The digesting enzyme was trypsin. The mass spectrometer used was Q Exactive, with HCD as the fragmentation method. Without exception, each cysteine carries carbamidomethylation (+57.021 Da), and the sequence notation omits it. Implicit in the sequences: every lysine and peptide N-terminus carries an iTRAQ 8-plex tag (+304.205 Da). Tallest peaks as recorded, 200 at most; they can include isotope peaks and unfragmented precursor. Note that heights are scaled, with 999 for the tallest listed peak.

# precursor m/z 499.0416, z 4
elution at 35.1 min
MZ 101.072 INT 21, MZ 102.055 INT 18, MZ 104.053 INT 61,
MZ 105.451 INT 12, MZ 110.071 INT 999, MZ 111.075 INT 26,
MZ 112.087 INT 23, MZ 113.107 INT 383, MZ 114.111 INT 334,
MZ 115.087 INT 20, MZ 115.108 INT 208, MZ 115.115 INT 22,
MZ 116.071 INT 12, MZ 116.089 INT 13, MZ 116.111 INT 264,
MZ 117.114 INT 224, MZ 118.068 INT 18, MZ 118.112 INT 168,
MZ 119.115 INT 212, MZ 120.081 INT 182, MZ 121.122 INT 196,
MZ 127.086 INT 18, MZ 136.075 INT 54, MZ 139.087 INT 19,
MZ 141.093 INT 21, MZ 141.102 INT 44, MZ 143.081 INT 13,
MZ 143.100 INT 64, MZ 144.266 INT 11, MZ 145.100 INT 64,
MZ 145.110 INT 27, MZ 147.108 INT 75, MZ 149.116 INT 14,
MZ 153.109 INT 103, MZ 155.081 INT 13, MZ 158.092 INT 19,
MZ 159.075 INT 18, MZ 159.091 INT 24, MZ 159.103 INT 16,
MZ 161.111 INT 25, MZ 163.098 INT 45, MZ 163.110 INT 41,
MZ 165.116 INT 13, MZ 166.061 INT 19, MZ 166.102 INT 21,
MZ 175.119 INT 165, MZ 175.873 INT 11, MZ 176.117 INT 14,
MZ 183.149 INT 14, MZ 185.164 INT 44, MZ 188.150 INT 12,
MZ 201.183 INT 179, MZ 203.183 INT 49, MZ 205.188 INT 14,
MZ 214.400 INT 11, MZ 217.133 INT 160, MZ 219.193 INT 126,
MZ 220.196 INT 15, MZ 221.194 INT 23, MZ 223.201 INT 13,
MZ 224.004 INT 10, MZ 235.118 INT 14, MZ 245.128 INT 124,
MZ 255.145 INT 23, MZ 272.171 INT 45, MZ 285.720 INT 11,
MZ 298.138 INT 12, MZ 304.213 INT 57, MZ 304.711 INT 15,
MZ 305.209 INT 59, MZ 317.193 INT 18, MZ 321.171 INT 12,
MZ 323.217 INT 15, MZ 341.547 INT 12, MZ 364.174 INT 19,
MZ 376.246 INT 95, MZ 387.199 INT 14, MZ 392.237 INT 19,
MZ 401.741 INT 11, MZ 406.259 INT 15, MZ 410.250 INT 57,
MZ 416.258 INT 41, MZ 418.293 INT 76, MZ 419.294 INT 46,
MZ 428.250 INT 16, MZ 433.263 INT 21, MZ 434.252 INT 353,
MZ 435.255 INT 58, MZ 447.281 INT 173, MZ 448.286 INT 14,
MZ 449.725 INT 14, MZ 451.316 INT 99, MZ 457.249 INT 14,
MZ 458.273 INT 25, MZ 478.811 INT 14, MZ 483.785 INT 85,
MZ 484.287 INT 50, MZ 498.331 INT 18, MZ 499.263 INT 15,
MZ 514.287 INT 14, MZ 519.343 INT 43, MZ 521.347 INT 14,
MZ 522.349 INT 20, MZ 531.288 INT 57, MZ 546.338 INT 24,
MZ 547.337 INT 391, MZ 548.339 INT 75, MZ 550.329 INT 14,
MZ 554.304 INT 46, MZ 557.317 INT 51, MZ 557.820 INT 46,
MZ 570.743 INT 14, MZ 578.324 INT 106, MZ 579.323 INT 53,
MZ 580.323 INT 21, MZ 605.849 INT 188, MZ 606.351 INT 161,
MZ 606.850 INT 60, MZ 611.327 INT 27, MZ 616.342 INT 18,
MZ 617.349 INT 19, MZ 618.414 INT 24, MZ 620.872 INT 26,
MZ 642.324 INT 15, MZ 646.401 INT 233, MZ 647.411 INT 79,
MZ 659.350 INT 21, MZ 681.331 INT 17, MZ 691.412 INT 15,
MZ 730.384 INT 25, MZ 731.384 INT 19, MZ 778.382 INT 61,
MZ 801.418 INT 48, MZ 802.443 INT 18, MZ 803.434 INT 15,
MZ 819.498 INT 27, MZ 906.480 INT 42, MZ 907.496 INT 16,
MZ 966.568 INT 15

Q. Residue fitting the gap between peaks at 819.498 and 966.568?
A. A gap of 147.070 fits phenylalanine (F), residue mass 147.068.

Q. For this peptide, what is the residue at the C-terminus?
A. Lysine, K.

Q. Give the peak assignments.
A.
| m/z | ion |
|---|---|
| 451.32 | y1 |
| 304.21 | y2(2+) |
| 819.50 | y4 |
| 410.25 | y4(2+) |
| 966.57 | y5 |
| 483.79 | y5(2+) |
| 557.32 | y6(2+) |
| 605.85 | y7(2+) |
| 434.25 | b1 |
| 547.34 | b2 |
| 646.40 | b3 |
| 392.24 | b4(2+) |
| 514.29 | b6(2+) |
| 401.74 | y4-NH3(2+) |
| 406.26 | a1 |
| 519.34 | a2 |
| 618.41 | a3 |
| 217.13 | int. PF-CO |
| 235.12 | int. HP |
| 245.13 | int. PF |
| 102.06 | Imm-E |
| 110.07 | Imm-H |
| 112.09 | Imm-R-NH3 |
| 305.21 | tag ion |
| 113.11 | reporter |
| 114.11 | reporter |
| 115.11 | reporter |
| 115.12 | reporter |
| 116.11 | reporter |
| 117.11 | reporter |
| 118.11 | reporter |
| 119.12 | reporter |
| 121.12 | reporter |
| 111.08 | Imm-H 13C |
| 435.26 | b1 13C |
| 484.29 | y5(2+) 13C |
| 548.34 | b2 13C |
| 557.82 | y6(2+) 13C |
| 606.35 | y7(2+) 13C |
| 606.85 | y7(2+) 13C2 |
| 647.41 | b3 13C |

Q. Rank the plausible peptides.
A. ELVHPFFPDRK
Confidence: 99%